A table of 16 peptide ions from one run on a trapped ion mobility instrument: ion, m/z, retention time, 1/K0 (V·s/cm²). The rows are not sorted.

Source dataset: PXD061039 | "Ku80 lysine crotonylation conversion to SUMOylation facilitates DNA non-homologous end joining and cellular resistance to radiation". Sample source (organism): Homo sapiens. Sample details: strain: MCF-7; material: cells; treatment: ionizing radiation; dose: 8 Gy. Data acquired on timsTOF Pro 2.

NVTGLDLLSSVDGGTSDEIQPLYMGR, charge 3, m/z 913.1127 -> 1/K0 0.995, RT 79.8 min
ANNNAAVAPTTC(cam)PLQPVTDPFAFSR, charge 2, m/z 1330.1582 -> 1/K0 1.351, RT 65.4 min
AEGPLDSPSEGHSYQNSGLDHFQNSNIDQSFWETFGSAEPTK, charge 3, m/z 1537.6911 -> 1/K0 1.203, RT 65.9 min
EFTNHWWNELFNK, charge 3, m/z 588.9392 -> 1/K0 0.803, RT 63.5 min
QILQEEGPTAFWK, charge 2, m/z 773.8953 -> 1/K0 1.024, RT 50.8 min
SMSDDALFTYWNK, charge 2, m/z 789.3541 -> 1/K0 1.038, RT 59.7 min
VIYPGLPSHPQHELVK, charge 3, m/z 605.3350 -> 1/K0 0.871, RT 25.5 min
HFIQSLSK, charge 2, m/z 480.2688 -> 1/K0 0.861, RT 8.6 min
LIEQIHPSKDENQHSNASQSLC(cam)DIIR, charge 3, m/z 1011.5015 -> 1/K0 1.060, RT 31.1 min
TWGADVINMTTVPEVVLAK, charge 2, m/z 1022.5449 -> 1/K0 1.293, RT 78.9 min
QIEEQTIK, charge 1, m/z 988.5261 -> 1/K0 1.150, RT 6.8 min
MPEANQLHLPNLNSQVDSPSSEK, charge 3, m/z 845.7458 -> 1/K0 0.943, RT 43.9 min
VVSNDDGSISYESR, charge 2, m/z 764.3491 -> 1/K0 1.013, RT 11.9 min
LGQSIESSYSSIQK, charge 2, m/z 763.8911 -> 1/K0 1.033, RT 23.5 min
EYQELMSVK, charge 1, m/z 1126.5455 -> 1/K0 1.203, RT 24.0 min
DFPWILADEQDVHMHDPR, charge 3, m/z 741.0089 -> 1/K0 0.972, RT 59.2 min